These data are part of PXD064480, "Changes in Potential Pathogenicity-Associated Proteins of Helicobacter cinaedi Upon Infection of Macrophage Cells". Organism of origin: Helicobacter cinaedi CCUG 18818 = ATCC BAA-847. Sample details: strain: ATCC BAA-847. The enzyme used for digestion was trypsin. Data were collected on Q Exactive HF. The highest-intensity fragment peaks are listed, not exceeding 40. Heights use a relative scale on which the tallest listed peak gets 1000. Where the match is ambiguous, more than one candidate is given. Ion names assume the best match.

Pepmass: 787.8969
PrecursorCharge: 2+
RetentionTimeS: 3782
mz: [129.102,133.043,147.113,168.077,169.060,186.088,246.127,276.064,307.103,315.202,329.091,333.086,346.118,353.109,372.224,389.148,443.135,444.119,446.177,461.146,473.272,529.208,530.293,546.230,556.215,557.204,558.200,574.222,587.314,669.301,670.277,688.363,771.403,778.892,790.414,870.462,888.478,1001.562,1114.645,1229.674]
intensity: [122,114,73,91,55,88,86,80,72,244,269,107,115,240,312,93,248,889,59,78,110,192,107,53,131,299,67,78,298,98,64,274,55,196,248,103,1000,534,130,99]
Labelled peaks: 147.113: y1 +K, 315.202: y3 +PA, 372.224: y4 +G, 473.272: y5 +T, 530.293: y6 +G, 587.314: y7 +G, 688.363: y8 +T, 888.478: y10 +VT, 1001.562: y11 +I, 1114.645: y12 +L, 1229.674: y13 +D, 186.088: b2 +QG, 346.118: b3 +C(+57.02), 461.146: b4 +D, 129.102: y1-H2O, 771.403: y9-H2O, 870.462: y10-H2O, 168.077: b2-H2O, 169.060: b2-NH3, 329.091: b3-NH3, 443.135: b4-H2O, 444.119: b4-NH3, 556.215: b5-H2O, 557.204: b5-NH3, 669.301: b6-H2O, 778.892: prec-H2O 2+, 276.064: int. C(+57.02)D, 333.086: int. GC(+57.02)D, 389.148: int. C(+57.02)DL, 133.043: imm. C(cam)
Candidate: QGC(+57.02)DLIVTTGGTGPAK (very strong)
Elemental formula: C65H111N19O24S
Calculated mass: 1573.7770 Da
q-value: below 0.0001
Precursor neutral mass: 1573.779 Da